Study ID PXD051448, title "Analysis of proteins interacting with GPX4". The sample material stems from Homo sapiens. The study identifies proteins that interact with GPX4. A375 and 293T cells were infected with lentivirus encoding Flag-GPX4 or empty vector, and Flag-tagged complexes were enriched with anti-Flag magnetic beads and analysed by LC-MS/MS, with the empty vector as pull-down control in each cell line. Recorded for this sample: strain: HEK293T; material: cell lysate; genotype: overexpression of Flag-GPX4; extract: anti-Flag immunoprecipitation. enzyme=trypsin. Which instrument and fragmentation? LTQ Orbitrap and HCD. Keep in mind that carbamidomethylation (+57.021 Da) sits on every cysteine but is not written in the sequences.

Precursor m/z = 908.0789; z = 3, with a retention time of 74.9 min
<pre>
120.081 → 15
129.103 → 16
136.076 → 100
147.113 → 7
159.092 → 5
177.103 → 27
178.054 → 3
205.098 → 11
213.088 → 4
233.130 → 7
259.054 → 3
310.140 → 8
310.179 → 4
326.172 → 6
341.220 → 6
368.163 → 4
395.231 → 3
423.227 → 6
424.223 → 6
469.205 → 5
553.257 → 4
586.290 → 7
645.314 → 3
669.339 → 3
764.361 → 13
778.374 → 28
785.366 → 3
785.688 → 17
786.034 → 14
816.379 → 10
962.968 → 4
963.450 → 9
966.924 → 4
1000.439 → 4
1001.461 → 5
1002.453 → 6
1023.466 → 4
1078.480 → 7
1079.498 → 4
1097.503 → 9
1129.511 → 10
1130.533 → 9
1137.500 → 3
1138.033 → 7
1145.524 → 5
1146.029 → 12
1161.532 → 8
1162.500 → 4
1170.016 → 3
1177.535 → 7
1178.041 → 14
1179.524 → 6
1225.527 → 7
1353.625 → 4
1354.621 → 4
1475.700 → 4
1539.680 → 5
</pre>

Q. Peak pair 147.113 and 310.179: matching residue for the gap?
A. The match is tyrosine (Y): gap 163.066, residue mass 163.063.

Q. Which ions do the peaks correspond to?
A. y1 at 147.113; y2 at 310.179; y3 at 424.223; y4 at 553.257; y6 at 778.374; y8 at 963.450; y9 at 1078.480; y10 at 1225.527; y11 at 1353.625; y12 at 1539.680; y15++ at 966.924; y16++ at 1023.466; y18++ at 1129.511; y19++ at 1178.041; b2 at 205.098; b3 at 368.163; y1-H2O at 129.103; y12-CH4SO at 1475.700; a2 at 177.103; internal-PD at 213.088; internal-PPD at 310.140; internal-PDI at 326.172; internal-PPDI at 423.227; internal-PQEN at 469.205; internal-PPDIY at 586.290; immonium F at 120.081; immonium Y at 136.076; immonium W at 159.092; y11 isotope at 1354.621

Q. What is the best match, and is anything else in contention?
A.
#1 GFYPPDIYTEWKM(+15.99)N(+0.98)GQPQENYK, 0.98